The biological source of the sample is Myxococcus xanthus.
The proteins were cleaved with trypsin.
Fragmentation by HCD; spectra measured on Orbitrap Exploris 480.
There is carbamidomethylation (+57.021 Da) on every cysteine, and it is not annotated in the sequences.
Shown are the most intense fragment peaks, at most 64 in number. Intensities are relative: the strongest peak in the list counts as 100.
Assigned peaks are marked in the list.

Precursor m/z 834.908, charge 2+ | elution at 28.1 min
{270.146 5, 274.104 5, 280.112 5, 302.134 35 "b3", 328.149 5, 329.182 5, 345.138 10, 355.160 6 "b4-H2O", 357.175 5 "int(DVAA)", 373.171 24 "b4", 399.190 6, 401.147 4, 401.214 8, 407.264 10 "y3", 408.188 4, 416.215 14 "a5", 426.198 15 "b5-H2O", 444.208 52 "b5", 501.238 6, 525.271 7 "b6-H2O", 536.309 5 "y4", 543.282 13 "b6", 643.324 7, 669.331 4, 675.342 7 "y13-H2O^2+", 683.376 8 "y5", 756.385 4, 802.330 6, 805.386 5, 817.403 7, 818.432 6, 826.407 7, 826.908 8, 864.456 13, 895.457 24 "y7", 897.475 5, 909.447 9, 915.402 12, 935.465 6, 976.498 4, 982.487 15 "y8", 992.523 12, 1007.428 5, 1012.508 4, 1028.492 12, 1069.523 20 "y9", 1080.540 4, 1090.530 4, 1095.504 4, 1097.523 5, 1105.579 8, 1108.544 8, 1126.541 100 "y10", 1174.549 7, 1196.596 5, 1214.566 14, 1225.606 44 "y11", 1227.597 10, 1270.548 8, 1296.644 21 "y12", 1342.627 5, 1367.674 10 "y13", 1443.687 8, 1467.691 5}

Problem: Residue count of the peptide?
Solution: Its length is 16 residues.

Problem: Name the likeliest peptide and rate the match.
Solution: SDVAAVGSSPDFEFLK
Probability correct: 0.99